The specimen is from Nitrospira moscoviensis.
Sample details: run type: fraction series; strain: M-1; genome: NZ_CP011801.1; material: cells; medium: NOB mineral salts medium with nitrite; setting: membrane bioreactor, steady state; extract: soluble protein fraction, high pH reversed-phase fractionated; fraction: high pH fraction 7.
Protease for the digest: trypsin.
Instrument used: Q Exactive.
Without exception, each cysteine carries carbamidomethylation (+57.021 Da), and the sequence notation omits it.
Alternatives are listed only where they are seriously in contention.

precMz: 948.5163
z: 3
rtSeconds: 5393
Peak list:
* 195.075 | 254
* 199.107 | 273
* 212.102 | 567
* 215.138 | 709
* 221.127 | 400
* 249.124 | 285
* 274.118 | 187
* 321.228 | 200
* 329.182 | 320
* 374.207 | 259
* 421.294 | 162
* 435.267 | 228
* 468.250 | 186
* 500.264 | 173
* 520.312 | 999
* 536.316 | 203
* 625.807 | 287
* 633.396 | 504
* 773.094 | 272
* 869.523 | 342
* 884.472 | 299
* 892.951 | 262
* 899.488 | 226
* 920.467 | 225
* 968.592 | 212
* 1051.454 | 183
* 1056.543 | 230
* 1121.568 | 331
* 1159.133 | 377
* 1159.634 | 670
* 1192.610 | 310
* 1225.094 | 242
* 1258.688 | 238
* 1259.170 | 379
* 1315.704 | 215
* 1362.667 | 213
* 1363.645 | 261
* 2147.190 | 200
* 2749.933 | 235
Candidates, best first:
- TINPTPGGPDREPLMVTVVHVLPYLK [highly likely]
PTMs: none | Error: -5.1 ppm | Bond coverage: 8 of 25 | Species: Nitrospira moscoviensis
Explained peaks: 212.102: internal PGG; 215.138: b(2); 329.182: b(3); 374.207: internal LPY; 435.267: y(7)^2; 520.312: y(4); 633.396: y(5); 869.523: y(7); 968.592: y(8); 1056.543: b(20)^2; 1159.133: y(21)^2; 1159.634: y(21)^2 isotope